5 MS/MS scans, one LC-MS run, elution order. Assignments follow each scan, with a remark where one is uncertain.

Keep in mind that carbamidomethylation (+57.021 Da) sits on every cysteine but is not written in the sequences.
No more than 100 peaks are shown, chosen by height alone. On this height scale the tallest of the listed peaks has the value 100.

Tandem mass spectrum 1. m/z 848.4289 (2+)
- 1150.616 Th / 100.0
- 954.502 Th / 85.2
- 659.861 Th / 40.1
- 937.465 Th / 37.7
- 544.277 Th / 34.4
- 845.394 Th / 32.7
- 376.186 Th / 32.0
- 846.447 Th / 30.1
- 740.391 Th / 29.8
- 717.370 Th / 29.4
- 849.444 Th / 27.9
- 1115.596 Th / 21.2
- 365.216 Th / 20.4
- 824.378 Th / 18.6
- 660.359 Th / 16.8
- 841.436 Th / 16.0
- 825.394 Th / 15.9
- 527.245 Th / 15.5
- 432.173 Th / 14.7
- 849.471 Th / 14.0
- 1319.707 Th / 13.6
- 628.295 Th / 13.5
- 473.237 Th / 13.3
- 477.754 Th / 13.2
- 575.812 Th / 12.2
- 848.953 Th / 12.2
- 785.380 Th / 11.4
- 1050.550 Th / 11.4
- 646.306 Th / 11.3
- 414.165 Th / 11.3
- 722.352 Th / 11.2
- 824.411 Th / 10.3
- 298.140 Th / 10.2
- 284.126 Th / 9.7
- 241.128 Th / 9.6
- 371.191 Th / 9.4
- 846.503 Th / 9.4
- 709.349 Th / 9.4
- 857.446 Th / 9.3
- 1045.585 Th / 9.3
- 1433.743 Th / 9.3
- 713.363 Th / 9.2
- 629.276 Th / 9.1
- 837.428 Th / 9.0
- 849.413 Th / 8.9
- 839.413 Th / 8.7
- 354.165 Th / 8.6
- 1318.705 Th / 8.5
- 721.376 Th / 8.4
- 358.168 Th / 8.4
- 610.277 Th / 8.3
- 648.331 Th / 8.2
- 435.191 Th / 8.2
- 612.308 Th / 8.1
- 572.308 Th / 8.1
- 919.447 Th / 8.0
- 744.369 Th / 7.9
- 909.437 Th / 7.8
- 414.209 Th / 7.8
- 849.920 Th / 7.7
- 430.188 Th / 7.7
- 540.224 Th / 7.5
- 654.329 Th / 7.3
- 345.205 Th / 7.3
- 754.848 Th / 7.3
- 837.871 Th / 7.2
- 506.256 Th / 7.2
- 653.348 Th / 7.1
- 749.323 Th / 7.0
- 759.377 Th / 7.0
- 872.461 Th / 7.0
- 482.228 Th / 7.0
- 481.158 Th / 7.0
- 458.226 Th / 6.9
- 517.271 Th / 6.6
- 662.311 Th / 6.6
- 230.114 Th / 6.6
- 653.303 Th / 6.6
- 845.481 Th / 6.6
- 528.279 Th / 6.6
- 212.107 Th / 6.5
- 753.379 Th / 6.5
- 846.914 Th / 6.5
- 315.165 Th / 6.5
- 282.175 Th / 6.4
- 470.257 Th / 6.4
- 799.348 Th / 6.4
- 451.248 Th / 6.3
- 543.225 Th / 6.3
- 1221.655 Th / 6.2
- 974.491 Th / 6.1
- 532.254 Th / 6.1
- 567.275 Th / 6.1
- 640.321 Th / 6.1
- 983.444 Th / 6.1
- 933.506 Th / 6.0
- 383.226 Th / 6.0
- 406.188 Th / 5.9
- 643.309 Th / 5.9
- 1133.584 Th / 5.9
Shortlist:
  TN[Deamidated]NTLTIIDSGIGM[Oxidation]TK, probability 0.65
  TNN[Deamidated]TLTIIDSGIGM[Oxidation]TK, probability 0.10
The peaks do not settle the modification site.
Identified fragments (top candidate): 414.165 b4-H2O, 432.173 b4, 435.191 y4-NH3, 517.271 y10-NH3 2+, 527.245 b5-H2O, 628.295 b6-H2O, 629.276 b6-NH3, 646.306 b6, 709.349 y7, 740.391 y14 2+, 759.377 b7, 824.378 y8, 839.413 precursor-H2O 2+, 872.461 b8, 919.447 y9-H2O, 937.465 y9, 1050.550 y10, 1133.584 y11-H2O

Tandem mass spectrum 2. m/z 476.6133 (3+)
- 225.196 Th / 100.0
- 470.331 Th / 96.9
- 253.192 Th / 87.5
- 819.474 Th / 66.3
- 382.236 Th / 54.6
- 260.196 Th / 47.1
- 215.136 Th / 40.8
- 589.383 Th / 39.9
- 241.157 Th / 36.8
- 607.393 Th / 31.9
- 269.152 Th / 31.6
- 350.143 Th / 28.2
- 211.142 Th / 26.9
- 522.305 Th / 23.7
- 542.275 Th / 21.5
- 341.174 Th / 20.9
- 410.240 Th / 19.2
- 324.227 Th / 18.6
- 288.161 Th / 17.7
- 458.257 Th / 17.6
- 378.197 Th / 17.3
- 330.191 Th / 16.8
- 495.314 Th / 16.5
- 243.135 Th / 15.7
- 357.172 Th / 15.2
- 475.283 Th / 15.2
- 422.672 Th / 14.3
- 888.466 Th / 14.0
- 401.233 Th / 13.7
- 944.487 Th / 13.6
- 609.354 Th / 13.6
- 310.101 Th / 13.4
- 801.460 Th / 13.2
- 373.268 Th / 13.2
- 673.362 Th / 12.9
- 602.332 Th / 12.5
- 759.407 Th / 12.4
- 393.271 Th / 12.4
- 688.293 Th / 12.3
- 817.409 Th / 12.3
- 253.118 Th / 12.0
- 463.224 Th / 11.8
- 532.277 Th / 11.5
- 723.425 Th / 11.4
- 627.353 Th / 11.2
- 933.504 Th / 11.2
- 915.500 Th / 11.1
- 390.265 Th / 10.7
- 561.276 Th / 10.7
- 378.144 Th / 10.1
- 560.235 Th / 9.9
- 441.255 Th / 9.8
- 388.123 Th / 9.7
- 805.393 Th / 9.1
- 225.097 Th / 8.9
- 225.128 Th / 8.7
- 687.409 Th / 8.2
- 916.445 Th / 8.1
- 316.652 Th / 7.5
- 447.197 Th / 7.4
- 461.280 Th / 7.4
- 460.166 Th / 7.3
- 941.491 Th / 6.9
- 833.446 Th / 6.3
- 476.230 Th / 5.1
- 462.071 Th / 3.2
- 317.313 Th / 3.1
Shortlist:
  [Delta:H(2)C(2)]-ILEINPDHPIIK, probability 0.85
Intensity explained: 51%
Residues the ladder does not order: I1-L2, P6-D7, P9-I10, I11-K12
Identified fragments: 225.196 a2, 243.135 int. LE, 253.192 b2, 260.196 y2, 324.227 int. PII, 350.143 int. PDH, 382.236 b3, 401.233 y7-H2O 2+, 410.240 y7 2+, 447.197 int. PDHP, 458.257 y8-H2O 2+, 470.331 y4, 495.314 b4, 607.393 y5, 609.354 b5, 673.362 int. PDHPII, 801.460 y7-H2O, 819.474 y7, 915.500 y8-H2O, 933.504 y8, 941.491 b8-NH3

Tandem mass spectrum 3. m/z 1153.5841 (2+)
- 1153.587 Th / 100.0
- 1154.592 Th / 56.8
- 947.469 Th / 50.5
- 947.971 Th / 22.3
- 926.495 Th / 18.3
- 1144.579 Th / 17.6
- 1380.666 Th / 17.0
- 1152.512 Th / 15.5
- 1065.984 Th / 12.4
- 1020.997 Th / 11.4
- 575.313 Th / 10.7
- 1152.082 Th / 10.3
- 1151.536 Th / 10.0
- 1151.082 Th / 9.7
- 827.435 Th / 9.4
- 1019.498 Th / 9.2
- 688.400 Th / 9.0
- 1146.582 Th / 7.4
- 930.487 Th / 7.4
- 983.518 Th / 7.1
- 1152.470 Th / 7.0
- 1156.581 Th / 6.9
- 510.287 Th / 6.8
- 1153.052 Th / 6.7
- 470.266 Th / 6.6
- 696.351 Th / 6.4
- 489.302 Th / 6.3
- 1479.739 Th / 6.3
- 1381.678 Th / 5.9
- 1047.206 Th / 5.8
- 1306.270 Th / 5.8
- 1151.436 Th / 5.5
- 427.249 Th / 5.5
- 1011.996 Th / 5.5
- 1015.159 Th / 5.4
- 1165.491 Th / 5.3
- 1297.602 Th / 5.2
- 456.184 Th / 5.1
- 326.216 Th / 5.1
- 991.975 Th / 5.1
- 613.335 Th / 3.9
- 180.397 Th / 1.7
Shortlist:
  [Acetyl]-LIGSPPGYVGYTEGGQLTEAVR, probability 0.40
Identified fragments: 510.287 b5, 575.313 y5, 688.400 y6, 827.435 b8, 926.495 b9, 930.487 y9, 947.469 y18 2+, 947.971 y18 2+ 13C, 983.518 b10, 1019.498 y20 2+, 1144.579 precursor-H2O 2+, 1146.582 b11, 1153.587 precursor 2+, 1380.666 y13, 1381.678 y13 13C, 1479.739 y14

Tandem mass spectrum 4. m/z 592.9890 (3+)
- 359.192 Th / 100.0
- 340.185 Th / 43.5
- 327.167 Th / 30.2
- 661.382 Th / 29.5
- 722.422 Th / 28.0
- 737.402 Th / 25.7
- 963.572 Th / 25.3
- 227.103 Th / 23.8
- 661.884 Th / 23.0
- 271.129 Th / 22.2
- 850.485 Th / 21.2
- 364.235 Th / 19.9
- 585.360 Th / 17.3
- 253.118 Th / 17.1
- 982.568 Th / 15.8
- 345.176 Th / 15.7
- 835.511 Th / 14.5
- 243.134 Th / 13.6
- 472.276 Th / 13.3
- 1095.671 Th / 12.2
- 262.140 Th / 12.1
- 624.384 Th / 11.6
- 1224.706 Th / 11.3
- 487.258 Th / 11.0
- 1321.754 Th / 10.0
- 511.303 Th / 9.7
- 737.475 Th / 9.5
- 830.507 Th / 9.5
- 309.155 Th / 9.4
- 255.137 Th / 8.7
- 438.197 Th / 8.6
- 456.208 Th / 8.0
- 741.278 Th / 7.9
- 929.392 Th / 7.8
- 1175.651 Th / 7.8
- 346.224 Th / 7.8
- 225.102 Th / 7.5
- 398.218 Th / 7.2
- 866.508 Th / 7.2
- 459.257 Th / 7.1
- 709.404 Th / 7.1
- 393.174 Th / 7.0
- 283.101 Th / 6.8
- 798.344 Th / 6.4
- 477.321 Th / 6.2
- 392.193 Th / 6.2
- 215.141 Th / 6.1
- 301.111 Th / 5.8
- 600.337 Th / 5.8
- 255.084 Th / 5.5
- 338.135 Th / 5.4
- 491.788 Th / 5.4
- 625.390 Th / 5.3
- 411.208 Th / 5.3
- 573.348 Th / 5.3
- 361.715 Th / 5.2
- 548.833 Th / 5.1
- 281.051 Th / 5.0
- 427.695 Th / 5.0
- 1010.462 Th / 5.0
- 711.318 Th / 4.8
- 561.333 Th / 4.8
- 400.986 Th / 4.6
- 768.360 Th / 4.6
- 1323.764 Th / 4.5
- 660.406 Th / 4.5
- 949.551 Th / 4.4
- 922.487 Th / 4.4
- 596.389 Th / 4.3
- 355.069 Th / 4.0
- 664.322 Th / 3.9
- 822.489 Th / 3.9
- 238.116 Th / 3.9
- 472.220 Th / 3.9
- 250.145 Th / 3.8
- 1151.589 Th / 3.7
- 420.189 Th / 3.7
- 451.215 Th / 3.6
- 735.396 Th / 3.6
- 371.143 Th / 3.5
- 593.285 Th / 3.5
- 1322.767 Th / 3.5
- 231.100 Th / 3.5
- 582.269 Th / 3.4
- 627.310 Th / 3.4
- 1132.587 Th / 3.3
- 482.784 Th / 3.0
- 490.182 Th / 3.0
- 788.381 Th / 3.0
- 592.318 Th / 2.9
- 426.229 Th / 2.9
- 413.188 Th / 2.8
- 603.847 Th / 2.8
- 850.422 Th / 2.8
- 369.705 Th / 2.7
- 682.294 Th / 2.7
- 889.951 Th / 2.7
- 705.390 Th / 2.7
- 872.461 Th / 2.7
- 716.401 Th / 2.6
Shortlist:
  [Acetyl]-LDGQPELFIHIIPDK, probability 0.80
Identified fragments: 243.134 a2, 253.118 b2-H2O, 262.140 y2, 271.129 b2, 340.185 int. PEL, 359.192 y3, 361.715 y6 2+, 364.235 int. IHI, 398.218 int. FIH, 438.197 b4-H2O, 456.208 b4, 472.276 y4, 477.321 int. IHII, 482.784 y8-H2O 2+, 487.258 int. PELF, 491.788 y8 2+, 511.303 int. LFIH, 585.360 y5, 600.337 int. PELFI, 603.847 y10-H2O 2+, 661.382 y11 2+, 661.884 y11 2+ 13C, 682.294 b6, 705.390 y6-NH3, 716.401 y12-H2O 2+, 722.422 y6, 737.402 int. PELFIH, 835.511 y7, 982.568 y8, 1095.671 y9, 1224.706 y10, 1321.754 y11, 1322.767 y11 13C, 1323.764 y11 13C2

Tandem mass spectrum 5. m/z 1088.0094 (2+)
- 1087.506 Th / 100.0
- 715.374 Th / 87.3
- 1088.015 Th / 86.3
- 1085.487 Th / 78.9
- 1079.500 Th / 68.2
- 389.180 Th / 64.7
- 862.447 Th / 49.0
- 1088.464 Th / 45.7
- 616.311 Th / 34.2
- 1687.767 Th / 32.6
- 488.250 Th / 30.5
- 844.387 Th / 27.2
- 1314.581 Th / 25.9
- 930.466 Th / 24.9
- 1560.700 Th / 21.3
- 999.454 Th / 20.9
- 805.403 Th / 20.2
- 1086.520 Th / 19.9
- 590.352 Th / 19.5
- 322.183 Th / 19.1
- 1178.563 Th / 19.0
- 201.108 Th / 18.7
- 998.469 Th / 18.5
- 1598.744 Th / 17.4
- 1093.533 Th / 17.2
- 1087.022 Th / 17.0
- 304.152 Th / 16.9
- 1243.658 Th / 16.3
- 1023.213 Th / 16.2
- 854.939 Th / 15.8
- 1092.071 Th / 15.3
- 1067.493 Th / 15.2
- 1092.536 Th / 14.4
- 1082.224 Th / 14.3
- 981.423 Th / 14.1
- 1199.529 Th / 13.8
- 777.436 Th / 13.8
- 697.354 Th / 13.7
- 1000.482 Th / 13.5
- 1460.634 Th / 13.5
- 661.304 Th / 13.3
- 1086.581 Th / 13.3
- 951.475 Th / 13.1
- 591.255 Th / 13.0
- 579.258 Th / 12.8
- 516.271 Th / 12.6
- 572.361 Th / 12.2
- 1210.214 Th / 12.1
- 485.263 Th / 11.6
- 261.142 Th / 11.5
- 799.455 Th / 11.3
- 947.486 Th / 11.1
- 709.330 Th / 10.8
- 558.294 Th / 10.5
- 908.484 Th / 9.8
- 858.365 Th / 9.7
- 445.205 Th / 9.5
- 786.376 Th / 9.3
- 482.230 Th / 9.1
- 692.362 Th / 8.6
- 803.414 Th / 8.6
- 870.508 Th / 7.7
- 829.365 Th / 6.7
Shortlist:
  [Delta:H(2)C(2)]-SQFVQVFNNSPDETAYFR, probability 0.90
Intensity explained: 44%
Residues the ladder does not order: S1-F3, S10-D12, E13-Y16, F17-R18
Identified fragments: 322.183 y2, 389.180 b3, 488.250 b4, 616.311 b5, 715.374 b6, 786.376 y6, 844.387 y14 2+, 862.447 b7, 981.423 y8-NH3, 1079.500 precursor-NH3 2+, 1085.487 y9, 1088.015 precursor 2+, 1199.529 y10, 1460.634 y12, 1687.767 y14

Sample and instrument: Species: Arabidopsis thaliana. Proteins were proteolysed with trypsin. Instrument = maXis.